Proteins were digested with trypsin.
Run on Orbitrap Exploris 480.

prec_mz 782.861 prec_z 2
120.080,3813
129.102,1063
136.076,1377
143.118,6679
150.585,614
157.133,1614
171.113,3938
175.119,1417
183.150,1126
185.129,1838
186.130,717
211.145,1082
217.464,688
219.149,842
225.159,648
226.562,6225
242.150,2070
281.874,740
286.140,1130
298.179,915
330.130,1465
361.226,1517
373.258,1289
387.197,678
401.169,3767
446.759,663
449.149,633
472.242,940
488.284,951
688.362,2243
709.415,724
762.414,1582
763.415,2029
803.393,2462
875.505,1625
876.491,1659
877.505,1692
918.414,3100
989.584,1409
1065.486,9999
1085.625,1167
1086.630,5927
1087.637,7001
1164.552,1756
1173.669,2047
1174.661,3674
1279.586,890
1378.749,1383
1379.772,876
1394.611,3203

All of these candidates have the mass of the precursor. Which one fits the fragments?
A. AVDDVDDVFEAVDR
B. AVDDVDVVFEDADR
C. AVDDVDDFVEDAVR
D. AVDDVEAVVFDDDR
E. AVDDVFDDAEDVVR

Result: E, AVDDVFDDAEDVVR.

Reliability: 0.99
Ion assignments: 175.119 (y1), 373.258 (y3), 488.284 (y4), 688.362 (y6), 803.393 (y7), 918.414 (y8), 1065.486 (y9), 1164.552 (y10), 1279.586 (y11), 1394.611 (y12), 171.113 (b2), 286.140 (b3), 401.169 (b4), 143.118 (a2), 330.130 (internal VDD), 120.080 (imm(F))